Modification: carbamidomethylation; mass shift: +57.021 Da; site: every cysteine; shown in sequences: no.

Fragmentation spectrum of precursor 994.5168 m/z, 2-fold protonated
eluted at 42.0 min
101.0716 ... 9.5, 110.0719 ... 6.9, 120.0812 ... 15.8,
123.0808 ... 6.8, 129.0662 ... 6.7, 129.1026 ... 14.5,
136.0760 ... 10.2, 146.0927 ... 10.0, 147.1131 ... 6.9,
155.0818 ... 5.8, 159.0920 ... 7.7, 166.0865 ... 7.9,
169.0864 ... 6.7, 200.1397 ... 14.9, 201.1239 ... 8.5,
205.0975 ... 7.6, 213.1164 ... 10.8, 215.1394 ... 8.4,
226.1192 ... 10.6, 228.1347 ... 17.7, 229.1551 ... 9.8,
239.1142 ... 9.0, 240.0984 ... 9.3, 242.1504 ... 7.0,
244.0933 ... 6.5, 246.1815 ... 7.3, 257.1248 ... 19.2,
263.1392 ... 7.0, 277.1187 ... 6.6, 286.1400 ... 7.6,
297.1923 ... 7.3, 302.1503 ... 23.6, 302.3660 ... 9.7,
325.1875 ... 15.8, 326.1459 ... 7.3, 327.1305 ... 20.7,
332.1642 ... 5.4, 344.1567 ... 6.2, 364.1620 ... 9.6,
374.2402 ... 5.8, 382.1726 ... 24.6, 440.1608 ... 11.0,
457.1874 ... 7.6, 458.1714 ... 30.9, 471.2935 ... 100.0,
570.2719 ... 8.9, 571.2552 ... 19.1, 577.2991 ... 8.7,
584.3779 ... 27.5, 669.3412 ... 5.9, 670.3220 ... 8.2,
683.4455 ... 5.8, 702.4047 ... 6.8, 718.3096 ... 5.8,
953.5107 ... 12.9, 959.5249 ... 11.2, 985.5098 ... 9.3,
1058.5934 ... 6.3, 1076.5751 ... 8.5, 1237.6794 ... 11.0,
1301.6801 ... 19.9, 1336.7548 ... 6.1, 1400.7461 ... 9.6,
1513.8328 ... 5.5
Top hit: QQSMLVDQVM[+15.9949]EVLPGAVK [very strong]
Chemical formula: C85H146N22O28S2
Calculated mass: 1987.0118 Da
Error: +3.6 ppm
Cleavages seen: 13 of 17
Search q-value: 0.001
Ion assignments: a1 101.0716; int(GA) 129.0662; y1-H2O 129.1026; y1 147.1131; int(PG) 155.0818; int(QV-CO) 200.1397; int(PGA) 226.1192; int(QV) 228.1347; y2-NH3 229.1551; b2-H2O 239.1142; b2-NH3 240.0984; int(DQ) 244.0933; y2 246.1815; b2 257.1248; int(PGAV) 325.1875; b3-H2O 326.1459; b3-NH3 327.1305; int(SML) 332.1642; b3 344.1567; y4 374.2402; b4-H2O 457.1874; b4-NH3 458.1714; y5 471.2935; b5-H2O 570.2719; b5-NH3 571.2552; y6 584.3779; b6-H2O 669.3412; b6-NH3 670.3220; y7 683.4455; y9 959.5249; precursor-H2O 2+ 985.5098; y10 1058.5934; y12-CH4SO 1237.6794; y12 1301.6801; y13-CH4SO 1336.7548; y13 1400.7461; y14 1513.8328

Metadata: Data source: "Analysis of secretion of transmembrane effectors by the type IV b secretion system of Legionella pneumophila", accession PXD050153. Species sampled: Legionella pneumophila. The proteins underwent trypsin digestion. Mass spectrometer: Q Exactive. Fragmentation method: HCD.